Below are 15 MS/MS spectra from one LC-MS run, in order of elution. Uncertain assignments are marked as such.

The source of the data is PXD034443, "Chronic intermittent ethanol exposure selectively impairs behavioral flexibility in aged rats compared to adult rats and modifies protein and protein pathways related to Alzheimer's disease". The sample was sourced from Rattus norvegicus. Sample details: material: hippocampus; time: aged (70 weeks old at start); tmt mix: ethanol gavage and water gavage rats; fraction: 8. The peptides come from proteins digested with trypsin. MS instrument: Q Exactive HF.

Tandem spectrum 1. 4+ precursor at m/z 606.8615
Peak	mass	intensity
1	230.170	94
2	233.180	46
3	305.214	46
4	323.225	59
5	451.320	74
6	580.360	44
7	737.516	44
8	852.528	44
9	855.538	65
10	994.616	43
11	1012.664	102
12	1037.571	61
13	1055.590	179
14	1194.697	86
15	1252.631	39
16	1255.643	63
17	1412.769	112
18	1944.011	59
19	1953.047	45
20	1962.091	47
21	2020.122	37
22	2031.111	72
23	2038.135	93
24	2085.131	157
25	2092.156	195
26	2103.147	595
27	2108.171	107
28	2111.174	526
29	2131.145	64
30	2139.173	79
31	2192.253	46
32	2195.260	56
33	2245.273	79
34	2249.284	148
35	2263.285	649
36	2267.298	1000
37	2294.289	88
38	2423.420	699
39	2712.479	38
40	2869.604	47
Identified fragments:
  305.214 whole tag
  451.320 y1
  580.360 y2
  737.516 b1
  994.616 b3
  1012.664 y3
  1194.697 b5
  1412.769 b6
Possible peptides:
1. (tmtpro)-K(tmtpro)QEAEW(diox)K(tmtpro)EK(tmtpro)	tentative
Neutral mass: 2423.417 Da

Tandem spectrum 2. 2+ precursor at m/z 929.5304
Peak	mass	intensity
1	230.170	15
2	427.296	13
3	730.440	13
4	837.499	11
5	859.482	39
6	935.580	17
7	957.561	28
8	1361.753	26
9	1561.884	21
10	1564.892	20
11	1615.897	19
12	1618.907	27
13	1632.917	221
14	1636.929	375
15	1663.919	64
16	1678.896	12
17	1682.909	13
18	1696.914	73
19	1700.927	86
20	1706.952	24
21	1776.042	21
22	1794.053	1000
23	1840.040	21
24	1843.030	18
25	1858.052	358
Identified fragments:
  859.482 y5
  935.580 b3-CH4SO
  1858.052 parent
Possible peptides:
1. (tmtpro)-K(tmtpro)M(ox)DELGSK(tmtpro) + a sodium ion in place of a proton (+21.982 Da) (site open)	tentative
Neutral mass: 1857.046 Da

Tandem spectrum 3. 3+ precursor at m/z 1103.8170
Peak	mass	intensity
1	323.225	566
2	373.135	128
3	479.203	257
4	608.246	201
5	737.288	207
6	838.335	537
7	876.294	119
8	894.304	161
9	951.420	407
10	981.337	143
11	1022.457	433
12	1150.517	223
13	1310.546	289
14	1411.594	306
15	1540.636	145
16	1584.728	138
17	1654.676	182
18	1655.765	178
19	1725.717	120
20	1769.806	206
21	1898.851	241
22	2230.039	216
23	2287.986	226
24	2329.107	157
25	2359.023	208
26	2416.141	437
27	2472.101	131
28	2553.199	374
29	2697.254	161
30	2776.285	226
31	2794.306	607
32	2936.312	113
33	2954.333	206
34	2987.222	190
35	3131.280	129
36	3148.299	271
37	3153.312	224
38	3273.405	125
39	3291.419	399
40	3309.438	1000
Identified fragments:
  479.203 y4
  608.246 y5
  737.288 y6
  838.335 y7
  951.420 y8
  1022.457 y9
  1150.517 y10
  1310.546 y11
  1411.594 y12
  1540.636 y13
  1584.728 b12
  1654.676 y14
  1655.765 b13
  1725.717 y15
  1769.806 b14
  1898.851 b15
  2287.986 b18
  2359.023 b19
  2472.101 b20
  3309.438 parent
Possible peptides:
1. (tmtpro)-Q(-nh3)EDC(cam)PGSHSVSLANETC(cam)QALTEEGSC(cam)R	speculative
Neutral mass: 3308.429 Da

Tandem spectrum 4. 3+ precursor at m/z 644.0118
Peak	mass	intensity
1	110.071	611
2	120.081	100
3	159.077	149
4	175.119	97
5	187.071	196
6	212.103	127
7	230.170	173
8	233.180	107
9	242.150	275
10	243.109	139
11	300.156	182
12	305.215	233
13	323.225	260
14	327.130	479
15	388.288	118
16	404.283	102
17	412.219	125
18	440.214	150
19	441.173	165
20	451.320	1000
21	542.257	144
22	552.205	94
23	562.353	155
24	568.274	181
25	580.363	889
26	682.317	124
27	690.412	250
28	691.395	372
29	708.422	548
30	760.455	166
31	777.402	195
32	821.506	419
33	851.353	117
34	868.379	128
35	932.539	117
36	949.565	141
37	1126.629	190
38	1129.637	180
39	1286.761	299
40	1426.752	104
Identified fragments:
  159.077 a2
  187.071 b2
  212.103 internal NP
  242.150 internal IQ
  243.109 internal QN
  300.156 b3
  305.215 whole tag
  327.130 internal PND
  440.214 internal PNDI
  441.173 internal NPND
  451.320 y1
  542.257 b5
  562.353 y2-H2O
  568.274 internal PNDIQ
  580.363 y2
  690.412 y3-H2O
  691.395 y3-NH3
  708.422 y3
  821.506 y4
  851.353 b8-NH3
  868.379 b8
  932.539 y5-NH3
  949.565 y5
Possible peptides:
1. DAIQNPNDIQLQEK(tmtpro)	firm
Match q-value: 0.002 | Neutral mass: 1929.014 Da | Order not shown by the fragments: D1-A2, Q4-N5, P6-D8

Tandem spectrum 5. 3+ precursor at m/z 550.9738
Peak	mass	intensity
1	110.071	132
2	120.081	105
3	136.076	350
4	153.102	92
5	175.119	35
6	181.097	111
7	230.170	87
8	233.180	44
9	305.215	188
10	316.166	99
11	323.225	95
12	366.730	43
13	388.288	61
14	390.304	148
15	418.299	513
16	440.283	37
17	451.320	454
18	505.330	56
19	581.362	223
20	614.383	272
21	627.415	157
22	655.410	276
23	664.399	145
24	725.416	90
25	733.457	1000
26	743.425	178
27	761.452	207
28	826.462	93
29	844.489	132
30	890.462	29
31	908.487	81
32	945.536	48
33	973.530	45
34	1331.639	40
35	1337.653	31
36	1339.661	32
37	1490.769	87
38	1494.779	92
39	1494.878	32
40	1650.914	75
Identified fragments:
  136.076 immonium Y
  153.102 internal T(-h2o)P-CO
  181.097 internal T(-h2o)P
  305.215 whole tag
  390.304 a1
  418.299 b1
  451.320 y1
  581.362 b2
  614.383 y2
  664.399 b3
  725.416 y3-H2O
  733.457 a4
  743.425 y3
  761.452 b4
  826.462 y4-CH4SO
  844.489 b5-CH4SO
  890.462 y4
  908.487 b5
  973.530 b6-CH4SO
  1650.914 parent
Possible peptides:
1. (tmtpro)-IYT(-h2o)PM(ox)EYK(tmtpro)	good
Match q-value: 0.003 | Neutral mass: 1649.900 Da | Order not shown by the fragments: none

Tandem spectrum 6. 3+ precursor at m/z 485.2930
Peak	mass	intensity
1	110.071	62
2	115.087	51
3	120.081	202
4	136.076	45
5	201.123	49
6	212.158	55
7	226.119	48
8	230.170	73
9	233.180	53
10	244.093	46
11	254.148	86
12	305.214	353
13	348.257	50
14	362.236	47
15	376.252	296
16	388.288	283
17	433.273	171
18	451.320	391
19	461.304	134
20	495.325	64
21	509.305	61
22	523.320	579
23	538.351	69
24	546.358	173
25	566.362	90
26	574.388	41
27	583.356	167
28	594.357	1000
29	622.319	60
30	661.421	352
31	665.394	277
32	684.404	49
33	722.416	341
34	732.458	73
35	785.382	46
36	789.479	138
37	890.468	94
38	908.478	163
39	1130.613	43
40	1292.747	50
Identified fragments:
  120.081 immonium F
  305.214 whole tag
  348.257 a1
  376.252 b1
  451.320 y1
  495.325 a2
  523.320 b2
  566.362 a3
  594.357 b3
  661.421 y3
  665.394 b4
  722.416 b5
  732.458 y4
  789.479 y5
  890.468 b7
Possible peptides:
1. (tmtpro)-AFAAGAD(-h2o)IK(tmtpro)	good
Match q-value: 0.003 | Neutral mass: 1452.857 Da | Order not shown by the fragments: none

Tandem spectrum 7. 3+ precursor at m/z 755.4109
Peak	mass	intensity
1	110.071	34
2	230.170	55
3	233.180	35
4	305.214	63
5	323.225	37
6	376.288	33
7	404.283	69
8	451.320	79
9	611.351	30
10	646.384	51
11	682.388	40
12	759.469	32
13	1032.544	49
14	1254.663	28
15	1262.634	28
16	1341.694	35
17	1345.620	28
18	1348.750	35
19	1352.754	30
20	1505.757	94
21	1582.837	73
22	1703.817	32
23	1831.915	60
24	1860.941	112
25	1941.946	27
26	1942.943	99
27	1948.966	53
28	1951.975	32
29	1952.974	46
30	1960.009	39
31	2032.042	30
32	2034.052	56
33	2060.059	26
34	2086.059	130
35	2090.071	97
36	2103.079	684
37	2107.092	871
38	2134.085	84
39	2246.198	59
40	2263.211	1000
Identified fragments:
  305.214 whole tag
  376.288 a1
  404.283 b1
  451.320 y1
  611.351 y2
  646.384 b3
  682.388 y3
  759.469 b4
  1254.663 b9
  1262.634 y8
  1341.694 b10
  1505.757 y11
  1582.837 b12
  1860.941 y14
Possible peptides:
1. (tmtpro)-VNQIGSVTESLQAC(cam)K(tmtpro) with a sodium ion in place of a proton (+21.982 Da); the site is not settled	tentative
2. (tmtpro)-VNQIGSVTESIQAC(cam)K(tmtpro), carrying a sodium ion in place of a proton (+21.982 Da) at an undetermined site	speculative
The I/L forms fit the peaks equally well.
Neutral mass: 2263.211 Da

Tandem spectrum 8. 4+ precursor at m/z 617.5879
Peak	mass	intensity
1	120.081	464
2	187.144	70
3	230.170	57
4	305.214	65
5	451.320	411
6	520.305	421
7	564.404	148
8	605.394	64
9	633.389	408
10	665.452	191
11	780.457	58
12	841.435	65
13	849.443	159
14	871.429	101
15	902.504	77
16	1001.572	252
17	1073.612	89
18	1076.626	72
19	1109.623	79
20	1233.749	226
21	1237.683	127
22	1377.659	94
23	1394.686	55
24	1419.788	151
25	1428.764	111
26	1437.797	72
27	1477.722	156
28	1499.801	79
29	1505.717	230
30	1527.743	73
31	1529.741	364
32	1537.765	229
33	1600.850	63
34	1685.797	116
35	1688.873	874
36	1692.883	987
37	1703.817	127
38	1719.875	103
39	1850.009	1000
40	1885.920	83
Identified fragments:
  120.081 immonium F
  305.214 whole tag
  451.320 y1
  520.305 b2
  564.404 y2
  605.394 a3
  633.389 b3
  665.452 y3
  780.457 b4
  1377.659 b10
  1428.764 y10
  1477.722 a11
  1499.801 y11
  1505.717 b11
  1600.850 y12
  1685.797 b13-H2O
  1703.817 b13
  1885.920 b15-H2O
Possible peptides:
1. (tmtpro)-SQIFSTASDNQPTVTIK(tmtpro) with a sodium ion in place of a proton (+21.982 Da); the site is not settled	good
Neutral mass: 2466.322 Da

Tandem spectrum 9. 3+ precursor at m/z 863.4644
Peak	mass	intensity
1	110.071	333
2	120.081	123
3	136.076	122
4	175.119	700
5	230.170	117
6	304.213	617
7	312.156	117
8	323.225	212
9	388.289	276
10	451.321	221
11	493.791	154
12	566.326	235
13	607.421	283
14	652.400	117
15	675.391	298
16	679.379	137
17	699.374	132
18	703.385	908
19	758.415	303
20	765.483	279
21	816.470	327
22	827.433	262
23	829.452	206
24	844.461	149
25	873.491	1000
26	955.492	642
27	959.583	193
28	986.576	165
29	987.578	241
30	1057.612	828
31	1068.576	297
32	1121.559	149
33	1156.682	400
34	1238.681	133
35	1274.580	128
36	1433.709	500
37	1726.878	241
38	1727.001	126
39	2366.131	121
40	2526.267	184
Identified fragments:
  110.071 immonium H
  120.081 immonium F
  136.076 immonium Y
  175.119 y1
  304.213 y2++
  312.156 internal VPD
  493.791 b7++
  566.326 b3
  607.421 y2
  675.391 a4
  703.385 b4
  758.415 y3
  816.470 b5
  829.452 y4
  873.491 b6
  986.576 b7
  1057.612 b8
  1121.559 y6
  1156.682 b9
Possible peptides:
1. (tmtpro)-GFGHIGIAVPDVYEAC(triox)K(tmtpro)R	good
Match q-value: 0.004 | Neutral mass: 2587.371 Da | Order not shown by the fragments: G1-G3, P10-V12, Y13-E14

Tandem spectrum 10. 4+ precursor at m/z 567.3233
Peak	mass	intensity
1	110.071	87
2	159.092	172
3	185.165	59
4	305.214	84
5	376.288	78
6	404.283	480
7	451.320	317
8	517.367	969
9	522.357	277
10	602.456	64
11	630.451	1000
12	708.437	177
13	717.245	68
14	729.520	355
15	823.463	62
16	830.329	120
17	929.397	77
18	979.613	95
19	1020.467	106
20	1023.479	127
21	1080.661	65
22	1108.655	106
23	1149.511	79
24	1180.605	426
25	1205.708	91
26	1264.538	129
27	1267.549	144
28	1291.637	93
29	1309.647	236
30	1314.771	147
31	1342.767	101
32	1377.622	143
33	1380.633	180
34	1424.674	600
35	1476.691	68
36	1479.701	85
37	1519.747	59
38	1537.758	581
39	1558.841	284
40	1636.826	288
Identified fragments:
  110.071 immonium H
  159.092 immonium W
  305.214 whole tag
  376.288 a1
  404.283 b1
  451.320 y1
  517.367 b2
  522.357 y2
  602.456 a3
  630.451 b3
  708.437 y3
  729.520 b4
  823.463 y4
  1080.661 a7
  1108.655 b7
  1205.708 b8
  1291.637 y8-H2O
  1309.647 y8
  1314.771 a9
  1342.767 b9
  1424.674 y9
  1519.747 y10-H2O
  1537.758 y10
  1558.841 b11
  1636.826 y11
Possible peptides:
1. (tmtpro)-VLLVIDEPHTDWAK(tmtpro) + a sodium ion in place of a proton (+21.982 Da) (site open)	good
Neutral mass: 2265.264 Da

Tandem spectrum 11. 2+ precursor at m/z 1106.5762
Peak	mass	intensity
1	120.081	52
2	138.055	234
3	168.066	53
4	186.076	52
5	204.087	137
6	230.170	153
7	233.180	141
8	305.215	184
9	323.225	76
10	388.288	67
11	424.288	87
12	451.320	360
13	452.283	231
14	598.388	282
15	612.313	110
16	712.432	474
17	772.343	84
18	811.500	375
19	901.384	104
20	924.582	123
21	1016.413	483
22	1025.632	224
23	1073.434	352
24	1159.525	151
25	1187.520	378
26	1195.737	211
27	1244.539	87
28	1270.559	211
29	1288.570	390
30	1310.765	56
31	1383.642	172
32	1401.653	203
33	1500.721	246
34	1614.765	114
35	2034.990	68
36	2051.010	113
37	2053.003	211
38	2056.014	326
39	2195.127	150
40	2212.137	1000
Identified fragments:
  120.081 immonium F
  305.215 whole tag
  424.288 a1
  451.320 y1
  452.283 b1
  598.388 y2
  612.313 b2
  712.432 y3
  772.343 b3
  811.500 y4
  901.384 b4
  924.582 y5
  1016.413 b5
  1025.632 y6
  1073.434 b6
  1195.737 y8
  1310.765 y9
Possible peptides:
1. (tmtpro)-FC(cam)C(cam)EDGITIVNFK(tmtpro) with an M+1 precursor	firm
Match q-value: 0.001 | Neutral mass: 2211.138 Da (M+1 peak) | Order not shown by the fragments: none

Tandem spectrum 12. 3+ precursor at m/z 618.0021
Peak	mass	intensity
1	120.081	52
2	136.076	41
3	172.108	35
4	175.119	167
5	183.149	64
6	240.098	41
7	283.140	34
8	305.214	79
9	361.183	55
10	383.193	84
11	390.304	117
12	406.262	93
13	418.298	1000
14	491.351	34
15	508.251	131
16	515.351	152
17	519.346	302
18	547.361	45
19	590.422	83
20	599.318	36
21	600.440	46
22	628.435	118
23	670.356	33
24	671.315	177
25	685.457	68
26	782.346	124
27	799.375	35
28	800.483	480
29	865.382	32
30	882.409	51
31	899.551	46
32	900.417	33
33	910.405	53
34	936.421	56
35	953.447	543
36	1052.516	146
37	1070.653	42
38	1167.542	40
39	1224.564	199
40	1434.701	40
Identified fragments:
  120.081 immonium F
  136.076 immonium Y
  175.119 y1
  283.140 internal AT(-h2o)Q
  305.214 whole tag
  361.183 y3
  383.193 internal PIGD
  390.304 a1
  418.298 b1
  508.251 y4
  515.351 b2
  600.440 a3
  628.435 b3
  671.315 y5
  685.457 b4
  782.346 y6-NH3
  799.375 y6
  800.483 b5
  865.382 y7-NH3
  882.409 y7
  899.551 b6
  936.421 y8-NH3
  953.447 y8
  1052.516 y9
  1167.542 y10
  1224.564 y11
  1434.701 y13
Possible peptides:
1. (tmtpro)-LPIGDVAT(-h2o)QYFADR	good
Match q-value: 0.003 | Neutral mass: 1850.984 Da | Order not shown by the fragments: A12-D13

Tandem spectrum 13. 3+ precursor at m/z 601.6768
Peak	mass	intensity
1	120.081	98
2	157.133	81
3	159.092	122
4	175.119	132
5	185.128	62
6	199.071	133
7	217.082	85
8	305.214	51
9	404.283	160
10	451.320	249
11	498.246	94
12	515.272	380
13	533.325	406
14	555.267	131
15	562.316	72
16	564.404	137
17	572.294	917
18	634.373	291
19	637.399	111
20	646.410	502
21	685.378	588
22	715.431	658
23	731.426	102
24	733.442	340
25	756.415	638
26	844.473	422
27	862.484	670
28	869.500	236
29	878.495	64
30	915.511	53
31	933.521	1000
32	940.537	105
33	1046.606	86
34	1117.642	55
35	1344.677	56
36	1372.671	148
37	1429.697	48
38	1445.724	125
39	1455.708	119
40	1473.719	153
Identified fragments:
  157.133 internal AL-CO
  159.092 immonium W
  175.119 y1
  185.128 internal AL
  199.071 internal SE-H2O
  217.082 internal SE
  305.214 whole tag
  404.283 b1
  498.246 y4-NH3
  515.272 y4
  533.325 b2
  555.267 y5-NH3
  572.294 y5
  646.410 b3
  685.378 y6
  715.431 b4-H2O
  733.442 b4
  756.415 y7
  844.473 b5-H2O
  862.484 b5
  869.500 y8
  915.511 b6-H2O
  933.521 b6
  940.537 y9
  1046.606 b7
  1117.642 b8
Possible peptides:
1. (tmtpro)-VELSEALALGPGWR with an M+1 precursor	firm
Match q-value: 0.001 | Neutral mass: 1802.009 Da (M+1 peak) | Order not shown by the fragments: P11-W13

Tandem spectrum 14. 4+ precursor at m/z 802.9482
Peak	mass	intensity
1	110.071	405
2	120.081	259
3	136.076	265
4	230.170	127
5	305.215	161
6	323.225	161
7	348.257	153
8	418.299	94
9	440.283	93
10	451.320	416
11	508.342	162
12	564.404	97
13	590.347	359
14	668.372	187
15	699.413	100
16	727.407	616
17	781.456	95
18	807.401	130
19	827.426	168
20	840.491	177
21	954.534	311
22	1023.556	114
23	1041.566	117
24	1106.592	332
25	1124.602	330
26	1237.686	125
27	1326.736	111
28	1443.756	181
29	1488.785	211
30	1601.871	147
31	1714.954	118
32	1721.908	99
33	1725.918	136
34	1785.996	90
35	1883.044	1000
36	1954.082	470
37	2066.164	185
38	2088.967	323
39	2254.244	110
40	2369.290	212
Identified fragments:
  110.071 immonium H
  305.215 whole tag
  348.257 a1
  451.320 y1
  590.347 b3
  699.413 a4
  727.407 b4
  840.491 b5
  954.534 b6
  1023.556 b7-H2O
  1041.566 b7
  1124.602 b8-H2O
  1237.686 b9-H2O
  1326.736 b10
  1488.785 y11
  1601.871 y12
  1714.954 y13
  1785.996 y14
  1883.044 y15
  1954.082 y16
  2369.290 y20
Possible peptides:
1. (tmtpro)-AVDHINSTIAPALISSGLSVVEQEK(tmtpro) plus a sodium ion in place of a proton (+21.982 Da), site not determined	good
Neutral mass: 3207.764 Da

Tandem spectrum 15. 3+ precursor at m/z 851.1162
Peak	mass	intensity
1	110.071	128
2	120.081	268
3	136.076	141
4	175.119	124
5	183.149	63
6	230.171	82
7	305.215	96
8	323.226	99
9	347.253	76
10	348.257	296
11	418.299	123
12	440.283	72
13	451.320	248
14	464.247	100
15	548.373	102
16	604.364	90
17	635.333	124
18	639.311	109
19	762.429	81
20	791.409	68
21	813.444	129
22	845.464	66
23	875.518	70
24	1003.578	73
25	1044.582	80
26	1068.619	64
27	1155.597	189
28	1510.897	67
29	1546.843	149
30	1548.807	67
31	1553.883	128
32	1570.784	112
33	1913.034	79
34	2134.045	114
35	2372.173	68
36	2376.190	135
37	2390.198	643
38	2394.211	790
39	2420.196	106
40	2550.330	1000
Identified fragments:
  120.081 immonium F
  136.076 immonium Y
  175.119 y1
  305.215 whole tag
  418.299 b1
  639.311 y5
  1570.784 y13
  1913.034 b14
  2134.045 y18
Possible peptides:
1. (tmtpro)-IYLTADNLVLNLQDESFTR with a sodium ion in place of a proton (+21.982 Da); the site is not settled	speculative
Neutral mass: 2550.327 Da